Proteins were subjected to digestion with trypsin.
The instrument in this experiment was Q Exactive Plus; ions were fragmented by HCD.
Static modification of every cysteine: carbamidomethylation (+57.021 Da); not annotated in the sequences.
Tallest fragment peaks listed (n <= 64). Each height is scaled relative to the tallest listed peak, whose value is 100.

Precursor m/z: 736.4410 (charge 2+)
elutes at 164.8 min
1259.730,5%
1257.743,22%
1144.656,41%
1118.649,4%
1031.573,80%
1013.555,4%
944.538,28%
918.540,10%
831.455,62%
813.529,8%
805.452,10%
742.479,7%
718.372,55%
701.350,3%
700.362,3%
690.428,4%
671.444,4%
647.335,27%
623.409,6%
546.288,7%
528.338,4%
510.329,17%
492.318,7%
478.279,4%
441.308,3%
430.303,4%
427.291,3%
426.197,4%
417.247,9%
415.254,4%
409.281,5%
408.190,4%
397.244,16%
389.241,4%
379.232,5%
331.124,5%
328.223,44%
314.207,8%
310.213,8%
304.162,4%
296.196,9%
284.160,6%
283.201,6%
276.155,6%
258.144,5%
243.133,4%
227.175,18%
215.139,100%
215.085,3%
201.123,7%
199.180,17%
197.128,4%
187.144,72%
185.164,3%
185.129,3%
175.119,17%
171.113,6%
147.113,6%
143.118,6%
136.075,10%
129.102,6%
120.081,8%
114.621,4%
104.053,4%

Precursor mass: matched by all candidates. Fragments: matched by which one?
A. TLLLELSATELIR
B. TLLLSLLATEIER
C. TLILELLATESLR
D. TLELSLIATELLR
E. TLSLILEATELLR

B, sequence TLLLSLLATEIER. Looking at matched b and y ions, we get 7 for A, 15 for B, 7 for C, 3 for D and 7 for E.

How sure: confident
What each peak is: y1 +R (175.119) | y2 +E (304.162) | y3 +I (417.247) | y4 +E (546.288) | y5 +T (647.335) | y6 +A (718.372) | y7 +L (831.455) | y8 +L (944.538) | y9 +S (1031.573) | y10 +L (1144.656) | y11 +L (1257.743) | b2 +TL (215.139) | b3 +L (328.223) | b4 +L (441.308) | b5 +S (528.338) | y6-H2O (700.362) | y6-NH3 (701.350) | y9-H2O (1013.555) | b2-H2O (197.128) | b3-H2O (310.213) | b5-H2O (510.329) | b6-H2O (623.409) | a2 (187.144) | internal LA (185.129) | internal LL-CO (199.180) | internal LS (201.123) | internal LL (227.175) | internal EI (243.133) | internal LLS-H2O (296.196) | internal LLS (314.207) | internal LLLS (427.291)